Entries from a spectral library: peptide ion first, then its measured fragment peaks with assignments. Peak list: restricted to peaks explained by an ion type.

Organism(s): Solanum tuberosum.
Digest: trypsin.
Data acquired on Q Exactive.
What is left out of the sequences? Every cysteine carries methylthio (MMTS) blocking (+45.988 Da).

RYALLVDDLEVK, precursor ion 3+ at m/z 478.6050
102.0562	20	immonium E
112.0880	27	immonium R-17
129.1024	177	y1-18
130.0856	92	y1-17
136.0766	18	immonium Y
147.1136	184	y1
243.1346	138	internal-LE
246.1818	302	y2
303.1454	18	b2-17
320.1715	34	b2
330.1301	102	internal-VDD
342.2021	22	internal-LEV
344.1458	170	internal-DDL
358.1590	73	internal-DLE
363.2131	87	a3
374.1808	24	b3-17
375.2224	79	y3
391.2091	304	b3
443.2134	24	internal-LVDD
473.1886	215	internal-DDLE
476.2986	455	a4
487.2671	30	b4-17
488.3091	150	y4
504.2935	999	b4
589.3819	469	a5
603.3346	143	y5
617.3766	828	b5
688.4472	32	a6
700.3472	21	y6-18
716.4410	27	b6
718.3602	392	y6
817.4290	159	y7
946.4998	27	b8
Confidence: 99%

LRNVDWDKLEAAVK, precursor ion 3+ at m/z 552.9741
129.1016	999	y1-18
147.1120	466	y1
159.0924	250	immonium W
246.1817	110	y2
314.1705	68	internal-LEA
317.2188	95	y3
388.2558	85	y4
455.3065	44	a4
483.3049	72	b4
517.2994	123	y5
561.8066	76	b9-18^2
570.8132	47	b9^2
598.3309	580	b5
630.3823	173	y6
670.8506	40	b11^2
758.4788	54	y7
784.4083	98	b6
873.5054	48	y8
899.4373	323	b7
1027.5316	54	b8
Confidence: 99%

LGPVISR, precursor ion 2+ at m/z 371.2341
158.0932	51	y1-17
175.1197	260	y1
245.1250	95	y2-17
254.1500	92	internal-GPV
262.1515	179	y2
358.2121	48	y3-17
375.2354	999	y3
474.3039	803	y4
571.3561	378	y5
628.3768	659	y6
Confidence: 99%